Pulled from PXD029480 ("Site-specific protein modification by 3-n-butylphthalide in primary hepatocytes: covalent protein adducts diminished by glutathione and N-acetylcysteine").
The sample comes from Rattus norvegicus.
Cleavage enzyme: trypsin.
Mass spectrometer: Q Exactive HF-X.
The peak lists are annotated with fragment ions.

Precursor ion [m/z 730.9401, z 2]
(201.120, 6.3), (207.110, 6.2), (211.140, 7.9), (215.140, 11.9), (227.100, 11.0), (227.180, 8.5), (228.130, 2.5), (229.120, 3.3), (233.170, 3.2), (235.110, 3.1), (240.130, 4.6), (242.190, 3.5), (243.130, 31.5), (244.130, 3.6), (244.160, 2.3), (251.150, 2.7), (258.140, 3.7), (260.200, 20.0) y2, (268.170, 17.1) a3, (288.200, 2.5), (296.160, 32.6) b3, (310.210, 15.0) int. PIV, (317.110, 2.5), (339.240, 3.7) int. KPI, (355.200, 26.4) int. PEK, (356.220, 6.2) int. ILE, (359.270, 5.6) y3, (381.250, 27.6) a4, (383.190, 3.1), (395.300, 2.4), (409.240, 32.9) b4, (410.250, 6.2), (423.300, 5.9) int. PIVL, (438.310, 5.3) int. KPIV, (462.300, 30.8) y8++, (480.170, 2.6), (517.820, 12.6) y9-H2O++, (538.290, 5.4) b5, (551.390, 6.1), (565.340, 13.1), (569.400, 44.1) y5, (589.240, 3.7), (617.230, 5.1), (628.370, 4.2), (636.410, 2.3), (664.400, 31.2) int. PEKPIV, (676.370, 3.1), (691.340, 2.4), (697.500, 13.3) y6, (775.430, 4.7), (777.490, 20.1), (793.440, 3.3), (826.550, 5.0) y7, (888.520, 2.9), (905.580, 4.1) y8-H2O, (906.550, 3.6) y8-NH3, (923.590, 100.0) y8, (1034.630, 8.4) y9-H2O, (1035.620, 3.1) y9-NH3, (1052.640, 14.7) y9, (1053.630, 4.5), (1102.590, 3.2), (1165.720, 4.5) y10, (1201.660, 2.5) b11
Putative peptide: [Gln->pyro-Glu]-QAILEPEKPIVLK (99%)
Chemical formula: C69H117N15O19
Precursor error: +0.4 ppm
Explained intensity: 69%
Bond coverage: 8 of 12
Protein: Cytochrome P450 3A2 (Cyp3a2, P05183)
Measured neutral mass: 1459.866 Da